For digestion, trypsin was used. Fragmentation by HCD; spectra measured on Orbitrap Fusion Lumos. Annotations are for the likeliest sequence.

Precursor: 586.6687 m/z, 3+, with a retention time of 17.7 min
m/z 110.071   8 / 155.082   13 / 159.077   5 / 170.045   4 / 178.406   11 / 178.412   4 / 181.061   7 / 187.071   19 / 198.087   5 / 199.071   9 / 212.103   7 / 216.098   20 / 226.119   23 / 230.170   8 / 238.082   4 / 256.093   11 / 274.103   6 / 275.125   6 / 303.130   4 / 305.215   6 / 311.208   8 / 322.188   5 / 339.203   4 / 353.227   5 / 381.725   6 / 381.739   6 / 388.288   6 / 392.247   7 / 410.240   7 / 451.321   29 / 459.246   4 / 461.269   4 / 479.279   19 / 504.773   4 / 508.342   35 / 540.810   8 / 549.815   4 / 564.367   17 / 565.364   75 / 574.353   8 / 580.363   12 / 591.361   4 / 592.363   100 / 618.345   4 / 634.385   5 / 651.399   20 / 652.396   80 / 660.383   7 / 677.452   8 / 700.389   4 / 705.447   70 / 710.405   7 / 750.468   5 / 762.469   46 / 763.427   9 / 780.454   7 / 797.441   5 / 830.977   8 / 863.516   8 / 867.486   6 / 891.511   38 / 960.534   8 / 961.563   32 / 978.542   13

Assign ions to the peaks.
int GE-28 at 159.077, int GE at 187.071, int SQ-18 at 198.087, int SQ at 216.098, int GES-18 at 256.093, int GES at 274.103, int SQS at 303.130, whole tag at 305.215, y(5)-18^2+ at 381.725, b(1) at 392.247, y(1) at 451.321, b(2)-18 at 461.269, b(2) at 479.279, y(2) at 508.342, a(3) at 564.367, y(3) at 565.364, b(3)-18 at 574.353, b(3) at 592.363, y(4)-18 at 634.385, y(4) at 652.396, a(4) at 677.452, b(4) at 705.447, b(5) at 762.469, y(5)-17 at 763.427, y(5) at 780.454, a(6) at 863.516, y(6) at 867.486, b(6) at 891.511, b(7)-18 at 960.534, b(7) at 978.542

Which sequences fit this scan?
(tmtpro)-SSLIGESQSGGK(tmtpro)
Probability correct: 0.99